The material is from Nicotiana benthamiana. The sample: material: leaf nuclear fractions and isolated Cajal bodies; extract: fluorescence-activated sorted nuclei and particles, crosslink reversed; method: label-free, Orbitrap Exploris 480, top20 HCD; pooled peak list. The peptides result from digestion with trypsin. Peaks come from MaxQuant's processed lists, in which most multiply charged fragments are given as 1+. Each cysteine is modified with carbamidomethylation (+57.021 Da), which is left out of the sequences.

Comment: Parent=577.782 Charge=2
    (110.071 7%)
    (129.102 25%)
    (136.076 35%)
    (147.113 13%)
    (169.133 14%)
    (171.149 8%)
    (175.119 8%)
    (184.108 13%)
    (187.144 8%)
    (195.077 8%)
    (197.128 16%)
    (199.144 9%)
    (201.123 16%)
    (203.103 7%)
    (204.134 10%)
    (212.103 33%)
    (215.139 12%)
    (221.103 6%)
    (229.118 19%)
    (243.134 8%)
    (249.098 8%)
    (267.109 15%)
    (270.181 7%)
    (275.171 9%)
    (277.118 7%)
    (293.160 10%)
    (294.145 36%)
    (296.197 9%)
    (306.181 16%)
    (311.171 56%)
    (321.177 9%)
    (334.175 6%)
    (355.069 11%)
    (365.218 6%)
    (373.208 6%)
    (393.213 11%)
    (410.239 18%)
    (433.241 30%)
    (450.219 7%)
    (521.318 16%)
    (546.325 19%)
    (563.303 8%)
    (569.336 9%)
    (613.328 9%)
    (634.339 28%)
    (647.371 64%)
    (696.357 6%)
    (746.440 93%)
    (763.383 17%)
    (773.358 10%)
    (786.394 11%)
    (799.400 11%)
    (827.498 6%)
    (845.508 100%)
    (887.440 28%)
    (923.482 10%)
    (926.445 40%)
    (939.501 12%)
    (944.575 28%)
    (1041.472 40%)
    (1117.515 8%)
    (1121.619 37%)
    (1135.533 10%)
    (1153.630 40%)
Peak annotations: y1 +K at 147.113, y3 +SS at 321.177, y4 +E at 450.219, y5 +L at 563.303, y6 +A at 634.339, y7 +E at 763.383, y8 +Y at 926.445, y9 +D at 1041.472, b2 +ID at 229.118, y1-H2O at 129.102, a2 at 201.123, imm. Y at 136.076
Proposed sequence: IDYEALESSK
Confidence: very high, 99%
Formula: C50H79N11O20 | Calculated monoisotopic mass: 1153.5503 Da | Share of listed intensity explained: 21% | Neutral mass: 1153.549 Da | Order taken from the database: none